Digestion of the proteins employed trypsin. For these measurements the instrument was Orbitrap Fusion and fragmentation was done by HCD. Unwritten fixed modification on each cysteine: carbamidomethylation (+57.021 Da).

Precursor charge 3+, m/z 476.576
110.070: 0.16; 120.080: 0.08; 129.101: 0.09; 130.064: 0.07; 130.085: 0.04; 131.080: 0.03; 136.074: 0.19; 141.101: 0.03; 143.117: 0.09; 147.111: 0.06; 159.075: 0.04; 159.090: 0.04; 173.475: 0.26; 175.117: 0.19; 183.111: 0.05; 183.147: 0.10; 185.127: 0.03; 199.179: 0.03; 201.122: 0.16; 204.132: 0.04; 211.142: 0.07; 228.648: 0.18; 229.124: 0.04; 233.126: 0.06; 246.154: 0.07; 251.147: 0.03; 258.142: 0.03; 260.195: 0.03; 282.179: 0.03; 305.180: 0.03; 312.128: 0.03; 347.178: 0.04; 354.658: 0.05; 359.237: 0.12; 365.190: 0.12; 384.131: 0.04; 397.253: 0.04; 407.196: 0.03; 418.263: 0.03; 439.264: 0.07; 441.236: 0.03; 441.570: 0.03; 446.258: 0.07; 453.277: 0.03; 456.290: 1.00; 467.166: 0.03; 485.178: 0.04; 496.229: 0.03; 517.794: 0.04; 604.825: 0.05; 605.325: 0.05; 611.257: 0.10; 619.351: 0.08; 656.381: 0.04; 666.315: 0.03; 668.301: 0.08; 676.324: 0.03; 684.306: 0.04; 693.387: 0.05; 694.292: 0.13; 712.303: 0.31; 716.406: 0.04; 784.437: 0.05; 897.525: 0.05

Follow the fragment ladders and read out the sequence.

In neutral form, the 3+ precursor at m/z 476.576 has a mass of 1426.706 Da.

y ions: C-terminus first, starting mass water plus a proton (19.018):
y1 175.117: +156.099 = R
y2 246.154: +71.037 = A
y3 359.237: +113.083 = L/I
y4 456.290: +97.053 = P
y5 619.351: +163.061 = Y
y6 716.406: +97.055 = P
Going from the last y ion to the whole peptide (MH+): 711.31 = a gap, left open

b-ion ladder, read starting at the N-terminus, from a single proton (1.007):
b? 365.190: +364.183 = a gap, left open
b? 496.229: +131.039 = M
b? 611.257: +115.028 = D
b? 712.303: +101.046 = T

The steps fix (364.183 Da)MDTPYPLAR, where a mass stands for residues that they leave open. Any L could be I.

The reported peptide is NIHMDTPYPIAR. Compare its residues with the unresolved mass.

NIH weighs 364.186, for the gap of 364.183.
Whole peptide: calculated 1426.703 Da, measured 1426.706.

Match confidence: 0.99
Labelled peaks: imm. H = 110.070, imm. Y = 136.074, y1 = 175.117, int. PI-CO = 183.147, int. IA = 185.127, int. PI = 211.142, y4++ = 228.648, y2-NH3 = 229.124, y2 = 246.154, int. IH = 251.147, int. PIA = 282.179, b3-H2O = 347.178, y3 = 359.237, b3 = 365.190, int. HMD = 384.131, y4-NH3 = 439.264, y4 = 456.290, int. HMDT = 485.178, b4 = 496.229, b5 = 611.257, y5 = 619.351, a6 = 684.306, b6-H2O = 694.292, b6 = 712.303, y6 = 716.406